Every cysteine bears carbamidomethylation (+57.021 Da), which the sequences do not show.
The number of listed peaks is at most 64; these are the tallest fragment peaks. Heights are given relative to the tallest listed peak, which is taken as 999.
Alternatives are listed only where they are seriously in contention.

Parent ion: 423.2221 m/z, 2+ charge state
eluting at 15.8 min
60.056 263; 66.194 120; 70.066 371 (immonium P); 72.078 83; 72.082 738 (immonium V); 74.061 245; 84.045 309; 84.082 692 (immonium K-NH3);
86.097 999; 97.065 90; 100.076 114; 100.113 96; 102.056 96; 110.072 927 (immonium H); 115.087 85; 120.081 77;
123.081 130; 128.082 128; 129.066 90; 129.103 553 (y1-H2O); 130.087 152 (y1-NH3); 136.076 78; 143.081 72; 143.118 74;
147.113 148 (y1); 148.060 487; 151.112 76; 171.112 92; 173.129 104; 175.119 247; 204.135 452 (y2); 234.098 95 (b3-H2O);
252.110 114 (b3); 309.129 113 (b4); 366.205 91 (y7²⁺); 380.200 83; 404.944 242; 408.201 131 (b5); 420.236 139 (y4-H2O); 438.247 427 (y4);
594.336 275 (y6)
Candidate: GGHGVPHGK
Probability correct: 0.99
Formula: C36H56N14O10 | Bond coverage: 6 of 8 | From protein: Centrosomal protein of 170 kDa (Cep170, Q6A065) | Organism: Mus musculus | Residues the ladder does not order: P6-H7

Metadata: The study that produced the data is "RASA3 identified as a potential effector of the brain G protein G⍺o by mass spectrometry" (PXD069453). In terms of species, the sample is from Mus musculus. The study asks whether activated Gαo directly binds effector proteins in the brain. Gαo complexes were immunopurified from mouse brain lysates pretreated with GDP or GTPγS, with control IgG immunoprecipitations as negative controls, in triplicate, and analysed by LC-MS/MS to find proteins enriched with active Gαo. Sample conditions: material: whole brain lysate immunoprecipitate; treatment: control IgG IP; extract: gel plug in-gel tryptic digest. Protein digestion was performed with trypsin. Which instrument? Q Exactive Plus.